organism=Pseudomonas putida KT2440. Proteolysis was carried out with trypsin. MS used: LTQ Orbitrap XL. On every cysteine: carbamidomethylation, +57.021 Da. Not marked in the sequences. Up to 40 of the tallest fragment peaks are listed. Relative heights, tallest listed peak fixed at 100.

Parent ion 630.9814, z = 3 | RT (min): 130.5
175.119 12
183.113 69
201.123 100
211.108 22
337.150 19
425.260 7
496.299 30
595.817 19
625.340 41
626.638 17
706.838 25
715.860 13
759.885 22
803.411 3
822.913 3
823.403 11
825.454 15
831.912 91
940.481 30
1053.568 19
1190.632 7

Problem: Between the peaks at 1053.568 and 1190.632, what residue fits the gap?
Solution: A residue mass of 137.059, that of histidine (H), matches the observed gap of 137.064.

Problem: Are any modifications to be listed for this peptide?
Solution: No, there is none to report.

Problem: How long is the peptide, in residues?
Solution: Its length is 17 residues.

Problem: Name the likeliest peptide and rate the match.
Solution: EVGSAQEHLDSIEAHLR, very high, 99%

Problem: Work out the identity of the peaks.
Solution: a2 = 201.123 | y15++ = 831.912 | y5 = 625.340 | y8 = 940.481 | y4 = 496.299 | b2-H2O = 211.108 | y13++ = 759.885 | y10++ = 595.817 | y9 = 1053.568 | y7 = 825.454 | y12-NH3++ = 715.860 | y1 = 175.119 | y15-NH3++ = 823.403 | y3 = 425.260 | y10 = 1190.632 | y14++ = 803.411 | y15-H2O++ = 822.913